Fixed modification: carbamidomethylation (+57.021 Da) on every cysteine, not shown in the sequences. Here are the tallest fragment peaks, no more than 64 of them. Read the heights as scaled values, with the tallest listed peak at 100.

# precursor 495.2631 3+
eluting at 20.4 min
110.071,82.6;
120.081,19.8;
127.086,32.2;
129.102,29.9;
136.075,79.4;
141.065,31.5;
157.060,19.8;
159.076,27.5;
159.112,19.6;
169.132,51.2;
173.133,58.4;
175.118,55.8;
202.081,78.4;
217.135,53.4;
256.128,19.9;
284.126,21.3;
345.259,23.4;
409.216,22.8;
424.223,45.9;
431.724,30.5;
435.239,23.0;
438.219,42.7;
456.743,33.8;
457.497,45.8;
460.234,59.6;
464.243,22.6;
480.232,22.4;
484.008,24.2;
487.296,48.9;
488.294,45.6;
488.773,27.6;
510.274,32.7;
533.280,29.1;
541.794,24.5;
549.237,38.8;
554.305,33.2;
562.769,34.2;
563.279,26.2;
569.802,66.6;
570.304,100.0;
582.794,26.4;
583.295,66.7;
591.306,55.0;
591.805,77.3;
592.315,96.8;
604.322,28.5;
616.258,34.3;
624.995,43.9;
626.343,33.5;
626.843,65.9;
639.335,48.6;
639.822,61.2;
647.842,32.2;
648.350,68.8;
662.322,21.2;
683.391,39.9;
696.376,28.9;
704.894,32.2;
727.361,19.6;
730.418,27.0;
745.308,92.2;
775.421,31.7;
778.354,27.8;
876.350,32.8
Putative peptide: SNVTAVHK[Carbamyl]ANIMR
Probability: 0.90
Alternatives: none found
Modified residues: carbamylation on K8 | Elemental formula: C61H106N22O19S | Calculated monoisotopic mass: 1482.7725 Da | Mass error: -3.4 ppm | Bond coverage: 8 of 12 | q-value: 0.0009 | Protein match: Isocitrate dehydrogenase [NAD] subunit alpha, mitochondrial (IDH3A, P50213) | Observed mass: 1482.767 Da | Stretches of unproven order: S1-N2, A5-V6, N10-M12
Interpreted peaks: [(110.071, "H immonium"), (175.118, "y1"), (202.081, "b2"), (284.126, "b3-NH3"), (431.724, "b8-H2O(2+)"), (456.743, "y7(2+)"), (533.280, "y4"), (541.794, "y9(2+)"), (592.315, "y10(2+)"), (604.322, "y5"), (775.421, "y6")]

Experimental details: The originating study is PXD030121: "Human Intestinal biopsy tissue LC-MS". Source organism: Homo sapiens. Experimental condition: material: colon biopsy tissue; clinical group: severe ulcerative colitis; treatment: none (no infliximab history). Enzymatic digestion was performed using trypsin. Precursors were fragmented using HCD; instrument: Orbitrap Exploris 480.